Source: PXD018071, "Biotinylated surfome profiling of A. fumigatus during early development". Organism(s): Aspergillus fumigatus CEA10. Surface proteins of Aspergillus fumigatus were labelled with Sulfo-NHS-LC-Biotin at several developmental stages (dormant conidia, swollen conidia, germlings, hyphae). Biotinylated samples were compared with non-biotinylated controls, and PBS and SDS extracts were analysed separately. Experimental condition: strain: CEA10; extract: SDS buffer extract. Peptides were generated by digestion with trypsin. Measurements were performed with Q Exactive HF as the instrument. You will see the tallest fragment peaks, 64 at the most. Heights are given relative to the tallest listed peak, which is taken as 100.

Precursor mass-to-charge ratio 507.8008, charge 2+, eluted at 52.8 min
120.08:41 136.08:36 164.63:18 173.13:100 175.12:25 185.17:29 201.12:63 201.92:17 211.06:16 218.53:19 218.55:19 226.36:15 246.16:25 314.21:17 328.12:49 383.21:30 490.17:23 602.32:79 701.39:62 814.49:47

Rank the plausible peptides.
SIIVTTPQR
Posterior probability: 0.98

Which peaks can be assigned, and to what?
175.12: y1 +R | 602.32: y5 | 701.39: y6 +V | 201.12: b2 +SI | 314.21: b3 +I | 383.21: y3-NH3 | 173.13: a2

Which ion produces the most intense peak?
m/z 173.13 is due to a2, that is, the first 2 residues (SI), charge 1+, minus CO.